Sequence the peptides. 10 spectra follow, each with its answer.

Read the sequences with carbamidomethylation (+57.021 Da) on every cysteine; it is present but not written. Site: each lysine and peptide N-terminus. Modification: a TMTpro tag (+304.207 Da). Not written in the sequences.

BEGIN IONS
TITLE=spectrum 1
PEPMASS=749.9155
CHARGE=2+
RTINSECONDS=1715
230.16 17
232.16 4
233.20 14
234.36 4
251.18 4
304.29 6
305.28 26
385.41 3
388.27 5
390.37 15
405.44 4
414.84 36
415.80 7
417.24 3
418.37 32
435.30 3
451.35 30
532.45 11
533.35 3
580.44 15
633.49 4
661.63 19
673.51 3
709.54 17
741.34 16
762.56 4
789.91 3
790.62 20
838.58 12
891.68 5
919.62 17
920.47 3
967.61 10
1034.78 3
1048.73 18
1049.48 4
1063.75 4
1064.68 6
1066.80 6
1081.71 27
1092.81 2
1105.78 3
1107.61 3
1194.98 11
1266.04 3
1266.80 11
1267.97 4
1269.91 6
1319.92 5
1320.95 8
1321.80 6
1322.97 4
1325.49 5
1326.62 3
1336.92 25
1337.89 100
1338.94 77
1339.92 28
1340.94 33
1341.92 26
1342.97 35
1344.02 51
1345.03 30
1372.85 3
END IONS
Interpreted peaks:
a1: 390.37
b1: 418.37
y1: 451.35
b2: 532.45
b2 M+1: 533.35
y2: 580.44
a3: 633.49
b3: 661.63
y3: 709.54
parent-H2O^2: 741.34
a4: 762.56
b4: 790.62
y4: 838.58
a5: 891.68
b5: 919.62
b5 M+1: 920.47
y5: 967.61
b6: 1048.73
y6-H2O: 1063.75
y6-NH3: 1064.68
y6: 1081.71
Best match: INEEEEK
Reliability: firm, 99%

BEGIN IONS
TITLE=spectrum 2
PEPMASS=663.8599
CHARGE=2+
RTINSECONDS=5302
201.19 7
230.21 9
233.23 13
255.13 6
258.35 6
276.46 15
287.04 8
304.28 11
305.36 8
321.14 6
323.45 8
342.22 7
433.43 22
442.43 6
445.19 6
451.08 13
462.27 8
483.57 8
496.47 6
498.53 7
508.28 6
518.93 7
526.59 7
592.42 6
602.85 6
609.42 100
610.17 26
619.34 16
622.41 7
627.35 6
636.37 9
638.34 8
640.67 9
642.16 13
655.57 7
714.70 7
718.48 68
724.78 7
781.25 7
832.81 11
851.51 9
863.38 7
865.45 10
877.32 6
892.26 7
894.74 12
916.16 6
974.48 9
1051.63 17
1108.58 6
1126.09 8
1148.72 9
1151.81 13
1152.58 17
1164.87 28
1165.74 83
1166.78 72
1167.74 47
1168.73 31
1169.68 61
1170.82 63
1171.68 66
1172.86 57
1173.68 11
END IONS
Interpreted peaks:
y2-H2O: 258.35
y2: 276.46
b1: 433.43
y3-NH3: 445.19
y3: 462.27
y4-NH3: 592.42
y4: 609.42
b4: 718.48
b5: 865.45
y7: 894.74
b6: 1051.63
b7: 1152.58
Best match: QLGDFWTR
Reliability: firm, 99%

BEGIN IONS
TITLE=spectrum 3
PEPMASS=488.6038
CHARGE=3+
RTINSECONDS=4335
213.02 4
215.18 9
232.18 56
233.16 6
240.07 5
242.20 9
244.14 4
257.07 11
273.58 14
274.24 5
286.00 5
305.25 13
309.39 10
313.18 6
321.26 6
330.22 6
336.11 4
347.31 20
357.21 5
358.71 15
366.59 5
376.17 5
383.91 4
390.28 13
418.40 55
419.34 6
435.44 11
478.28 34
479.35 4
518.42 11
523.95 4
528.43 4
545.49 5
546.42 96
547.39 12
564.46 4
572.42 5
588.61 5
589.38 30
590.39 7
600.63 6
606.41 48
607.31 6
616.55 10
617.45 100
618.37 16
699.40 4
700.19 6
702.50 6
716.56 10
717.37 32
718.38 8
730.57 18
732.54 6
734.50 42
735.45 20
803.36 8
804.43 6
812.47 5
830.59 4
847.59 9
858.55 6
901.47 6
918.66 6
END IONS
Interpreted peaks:
y2-NH3: 215.18
y2: 232.18
b3^2: 309.39
y3-NH3: 330.22
y3: 347.31
y6-H2O^2: 358.71
b1: 418.40
b1 M+1: 419.34
y4: 478.28
y4 M+1: 479.35
a2: 518.42
y9^2: 523.95
b2-H2O: 528.43
b2: 546.42
b2 M+1: 547.39
y5: 606.41
y5 M+1: 607.31
b3: 617.45
b3 M+1: 618.37
b4: 730.57
y6: 734.50
y6 M+1: 735.45
y7: 847.59
b5: 858.55
y8: 918.66
Best match: LQALQQMDGR
Reliability: firm, 99%

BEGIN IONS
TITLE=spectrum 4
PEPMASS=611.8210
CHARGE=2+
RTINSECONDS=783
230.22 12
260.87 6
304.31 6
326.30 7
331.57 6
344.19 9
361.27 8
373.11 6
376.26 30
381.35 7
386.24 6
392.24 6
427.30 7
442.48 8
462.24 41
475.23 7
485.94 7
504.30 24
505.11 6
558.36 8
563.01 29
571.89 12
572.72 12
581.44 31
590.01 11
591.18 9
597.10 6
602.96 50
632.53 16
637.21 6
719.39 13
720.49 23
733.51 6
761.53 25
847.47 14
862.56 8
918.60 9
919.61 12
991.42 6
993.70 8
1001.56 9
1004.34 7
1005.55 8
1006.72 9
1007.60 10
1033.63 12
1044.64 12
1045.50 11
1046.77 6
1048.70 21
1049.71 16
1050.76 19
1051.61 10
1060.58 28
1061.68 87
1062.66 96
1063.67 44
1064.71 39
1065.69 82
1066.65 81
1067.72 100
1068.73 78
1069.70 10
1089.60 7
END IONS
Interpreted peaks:
y2: 304.31
y3-NH3: 344.19
y3: 361.27
b1: 376.26
y4: 462.24
b2: 504.30
b2 M+1: 505.11
parent-H2O^2: 602.96
b3: 632.53
y6: 719.39
a4: 733.51
b4: 761.53
y7: 847.47
b5: 862.56
b6: 919.61
b7: 1048.70
b7 M+1: 1049.71
Best match: AQQETGER
Reliability: firm, 99%

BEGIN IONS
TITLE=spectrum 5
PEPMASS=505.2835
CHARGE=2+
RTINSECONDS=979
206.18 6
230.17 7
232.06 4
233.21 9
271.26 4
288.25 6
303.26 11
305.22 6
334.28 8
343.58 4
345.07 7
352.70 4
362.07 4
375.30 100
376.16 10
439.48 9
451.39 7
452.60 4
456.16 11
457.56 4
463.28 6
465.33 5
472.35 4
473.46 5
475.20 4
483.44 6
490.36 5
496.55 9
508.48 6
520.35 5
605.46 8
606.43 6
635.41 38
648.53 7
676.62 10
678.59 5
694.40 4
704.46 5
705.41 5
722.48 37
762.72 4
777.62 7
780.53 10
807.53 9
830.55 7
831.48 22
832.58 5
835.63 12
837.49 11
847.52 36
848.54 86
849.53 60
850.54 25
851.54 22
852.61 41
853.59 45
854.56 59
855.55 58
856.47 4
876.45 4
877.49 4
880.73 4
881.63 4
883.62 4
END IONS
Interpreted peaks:
y2-NH3: 271.26
y2: 288.25
a1: 334.28
y3: 375.30
y3 M+1: 376.16
b2: 463.28
y4-H2O: 472.35
y4: 490.36
parent-H2O^2: 496.55
b3: 520.35
b4: 635.41
y6: 648.53
b5-H2O: 704.46
b5: 722.48
a6: 807.53
b6: 835.63
Best match: GTGDSLR
Reliability: firm, 99%

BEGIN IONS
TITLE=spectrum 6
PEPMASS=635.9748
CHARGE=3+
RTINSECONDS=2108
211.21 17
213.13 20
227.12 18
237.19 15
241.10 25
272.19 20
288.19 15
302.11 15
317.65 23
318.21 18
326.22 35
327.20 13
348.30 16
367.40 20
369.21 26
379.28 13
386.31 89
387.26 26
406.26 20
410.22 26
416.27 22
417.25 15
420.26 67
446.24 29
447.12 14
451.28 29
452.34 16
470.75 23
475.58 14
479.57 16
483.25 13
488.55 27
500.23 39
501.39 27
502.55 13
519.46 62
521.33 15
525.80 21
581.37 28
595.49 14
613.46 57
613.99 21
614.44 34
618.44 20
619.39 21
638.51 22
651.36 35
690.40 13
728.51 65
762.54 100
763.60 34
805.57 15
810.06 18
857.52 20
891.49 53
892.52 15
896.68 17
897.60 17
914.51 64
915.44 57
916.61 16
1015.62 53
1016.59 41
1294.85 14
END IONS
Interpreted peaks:
y2-NH3: 272.19
y3: 386.31
y3 M+1: 387.26
b1: 420.26
y4: 500.23
b2: 519.46
y5-H2O: 595.49
y5: 613.46
b9-H2O^2: 638.51
y6: 728.51
b4: 762.54
b4 M+1: 763.60
y7: 857.52
b5: 891.49
b5 M+1: 892.52
y8: 914.51
y9: 1015.62
y9 M+1: 1016.59
Best match: DVDQETGEDLNPNR
Reliability: firm, 99%

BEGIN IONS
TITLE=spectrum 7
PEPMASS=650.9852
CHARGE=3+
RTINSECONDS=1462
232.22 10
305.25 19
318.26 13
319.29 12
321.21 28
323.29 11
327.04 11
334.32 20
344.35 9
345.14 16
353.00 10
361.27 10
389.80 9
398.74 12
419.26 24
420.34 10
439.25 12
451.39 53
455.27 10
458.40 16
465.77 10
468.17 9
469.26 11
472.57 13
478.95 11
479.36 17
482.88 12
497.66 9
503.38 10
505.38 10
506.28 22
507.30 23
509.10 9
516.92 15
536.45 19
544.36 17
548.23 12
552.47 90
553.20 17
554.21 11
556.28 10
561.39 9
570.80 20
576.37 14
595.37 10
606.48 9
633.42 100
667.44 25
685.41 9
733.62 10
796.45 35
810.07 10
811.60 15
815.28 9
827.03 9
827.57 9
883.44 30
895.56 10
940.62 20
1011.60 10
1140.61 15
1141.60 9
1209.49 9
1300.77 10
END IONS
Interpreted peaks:
y1: 451.39
a2: 479.36
b6^2: 506.28
b2: 507.30
y2: 552.47
b7^2: 570.80
b3: 667.44
b4: 796.45
y4: 811.60
b5: 883.44
y5: 940.62
b6: 1011.60
b7: 1140.61
b7 M+1: 1141.60
Best match: SDCESQECVTK
Reliability: firm, 99%

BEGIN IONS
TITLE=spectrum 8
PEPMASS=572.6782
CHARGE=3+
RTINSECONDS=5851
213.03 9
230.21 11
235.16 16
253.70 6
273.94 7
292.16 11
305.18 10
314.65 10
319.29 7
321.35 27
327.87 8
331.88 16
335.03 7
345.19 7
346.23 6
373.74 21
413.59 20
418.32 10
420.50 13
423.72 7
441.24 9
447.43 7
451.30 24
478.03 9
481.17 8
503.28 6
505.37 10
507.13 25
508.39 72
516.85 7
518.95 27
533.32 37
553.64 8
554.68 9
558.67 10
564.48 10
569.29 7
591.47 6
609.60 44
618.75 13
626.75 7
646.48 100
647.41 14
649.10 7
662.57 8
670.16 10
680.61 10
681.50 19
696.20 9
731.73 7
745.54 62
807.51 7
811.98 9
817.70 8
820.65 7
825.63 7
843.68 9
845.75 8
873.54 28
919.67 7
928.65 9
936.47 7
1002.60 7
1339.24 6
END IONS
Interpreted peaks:
y3^2: 305.18
y1: 451.30
a2: 505.37
y2: 508.39
b6^2: 518.95
b2: 533.32
b7^2: 554.68
y3-H2O: 591.47
y3: 609.60
b3: 646.48
b3 M+1: 647.41
y9^2: 649.10
y4: 680.61
b4: 745.54
y5: 843.68
b5: 873.54
Best match: DLLVQYATGK
Reliability: firm, 99%

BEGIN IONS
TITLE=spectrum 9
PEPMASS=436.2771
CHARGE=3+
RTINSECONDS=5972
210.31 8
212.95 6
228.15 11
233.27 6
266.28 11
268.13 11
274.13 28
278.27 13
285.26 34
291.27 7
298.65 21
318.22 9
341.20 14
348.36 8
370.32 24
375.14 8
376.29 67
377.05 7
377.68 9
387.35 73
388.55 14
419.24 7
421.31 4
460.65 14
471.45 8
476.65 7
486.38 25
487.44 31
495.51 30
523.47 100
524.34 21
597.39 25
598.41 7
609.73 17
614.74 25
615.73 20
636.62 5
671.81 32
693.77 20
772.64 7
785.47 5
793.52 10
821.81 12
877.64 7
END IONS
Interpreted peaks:
y2: 274.13
a1: 348.36
y3-NH3: 370.32
b1: 376.29
y3: 387.35
y3 M+1: 388.55
y4: 486.38
a2: 495.51
b2: 523.47
b2 M+1: 524.34
y5: 614.74
b3: 636.62
y6: 671.81
b5: 821.81
Best match: AFLGQVLVR
Reliability: firm, 99%

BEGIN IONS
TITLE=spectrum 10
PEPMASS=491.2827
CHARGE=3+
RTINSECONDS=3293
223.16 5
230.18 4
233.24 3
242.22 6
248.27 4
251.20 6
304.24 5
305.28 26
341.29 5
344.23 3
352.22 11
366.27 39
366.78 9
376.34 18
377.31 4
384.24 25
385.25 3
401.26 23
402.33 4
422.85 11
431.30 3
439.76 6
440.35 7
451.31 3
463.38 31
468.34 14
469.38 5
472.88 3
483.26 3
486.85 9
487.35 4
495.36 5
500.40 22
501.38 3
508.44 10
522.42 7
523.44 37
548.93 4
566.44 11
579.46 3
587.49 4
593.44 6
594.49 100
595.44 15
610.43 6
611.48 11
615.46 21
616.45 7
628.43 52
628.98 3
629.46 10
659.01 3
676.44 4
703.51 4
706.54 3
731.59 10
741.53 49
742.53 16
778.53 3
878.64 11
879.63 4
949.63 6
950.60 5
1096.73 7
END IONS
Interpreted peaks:
y2: 304.24
b4^2 or y9^3: 366.27
b1: 376.34
b1 M+1: 377.31
y3-NH3: 384.24
y3-NH3 M+1: 385.25
y3: 401.26
y3 M+1: 402.33
b5^2: 422.85
y7^2: 439.76
b6^2: 486.85
a2: 495.36
y4: 500.40
y4 M+1: 501.38
b2: 523.44
y9^2: 548.93
a3: 566.44
b3: 594.49
b3 M+1: 595.44
y5-H2O: 610.43
y5: 628.43
a4: 703.51
b4: 731.59
y6: 741.53
y6 M+1: 742.53
y7: 878.64
y7 M+1: 879.63
y8: 949.63
y9: 1096.73
Best match: AFAHLQVPER
Reliability: firm, 99%

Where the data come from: Source organism: Homo sapiens. Cleavage enzyme: trypsin. Fragmentation: HCD; instrument: Orbitrap Eclipse. Low-resolution MS/MS; allow 0.5 m/z on fragment masses.